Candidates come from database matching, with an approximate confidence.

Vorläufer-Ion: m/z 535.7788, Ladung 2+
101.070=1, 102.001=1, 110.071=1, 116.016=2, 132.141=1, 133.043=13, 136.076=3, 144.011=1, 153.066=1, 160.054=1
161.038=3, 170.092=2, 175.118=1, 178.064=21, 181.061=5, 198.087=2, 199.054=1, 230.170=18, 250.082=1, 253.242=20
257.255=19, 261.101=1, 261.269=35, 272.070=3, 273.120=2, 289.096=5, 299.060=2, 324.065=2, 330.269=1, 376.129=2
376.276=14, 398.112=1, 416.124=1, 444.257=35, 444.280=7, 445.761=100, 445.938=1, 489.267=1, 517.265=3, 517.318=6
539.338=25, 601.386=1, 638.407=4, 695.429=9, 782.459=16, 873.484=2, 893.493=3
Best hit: C[Carbamidomethyl]QSGVYK[TMT6plex]
Probability: 99%
Modifications: carbamidomethylation on C1 and a TMT 6/10/11-plex tag on K7 | Elemental formula: C43[13C]4H76N11[15N]O14S | Precursor mass error: +0.1 ppm | Intensity explained: 30% | Bonds covered: 5 of 6 | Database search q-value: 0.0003 | Neutral mass: 1069.543 Da
Fragment matches: 376.276 -> y1; 539.338 -> y2; 638.407 -> y3; 695.429 -> y4; 782.459 -> y5; 289.096 -> b2; 376.129 -> b3; 893.493 -> y6-NH3; 272.070 -> b2-NH3; 416.124 -> b4-NH3; 133.043 -> a1; 261.101 -> a2; 273.120 -> internal QSG; 101.070 -> Q immonium; 136.076 -> Y immonium; 230.170 -> cleaved tag

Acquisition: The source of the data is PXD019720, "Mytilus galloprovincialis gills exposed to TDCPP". Species of origin: Mytilus galloprovincialis. enzyme=trypsin. The mass spectrometer was LTQ Orbitrap Elite.